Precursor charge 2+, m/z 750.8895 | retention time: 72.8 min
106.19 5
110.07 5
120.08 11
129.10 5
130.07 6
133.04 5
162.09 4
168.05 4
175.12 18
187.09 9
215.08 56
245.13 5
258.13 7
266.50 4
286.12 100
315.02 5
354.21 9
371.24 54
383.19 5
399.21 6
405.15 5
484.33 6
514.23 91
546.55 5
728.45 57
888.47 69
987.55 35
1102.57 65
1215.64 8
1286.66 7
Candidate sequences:
1. [Delta:H(2)C(2)]-MGALDVC[Carbamidomethyl]PFIPVR (prob. 0.90)
Calculated mass: 1499.7629 Da | Precursor error: +1.0 ppm | Intensity explained: 92% | Cleavages seen: 9 of 12 | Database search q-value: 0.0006 | From protein: Formimidoyltransferase-cyclodeaminase (FTCD, O95954) | Residues: 85-97 | Observed mass: 1499.764 Da | Order not shown by the fragments: M1-G2, P8-F9, P11-V12
Peak assignments: b3 = 286.12, b5 = 514.23, y7 = 888.47, y9 = 1102.57, y6 = 728.45, b2 = 215.08, y3 = 371.24, y8 = 987.55, y1 = 175.12, imm(F) = 120.08, y3-NH3 = 354.21, a2 = 187.09, y10 = 1215.64, a3 = 258.13, a1 = 130.07, y4 = 484.33, b4 = 399.21, internal PF = 245.13, imm(C(cam)) = 133.04

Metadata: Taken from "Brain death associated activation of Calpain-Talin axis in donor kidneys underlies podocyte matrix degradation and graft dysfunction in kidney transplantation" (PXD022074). This sample is of Homo sapiens origin. Recorded for this sample: run type: fraction series; material: kidney cortex biopsy, pooled; fraction: gel slice 12. Enzyme: trypsin. Acquisition instrument: Q Exactive HF.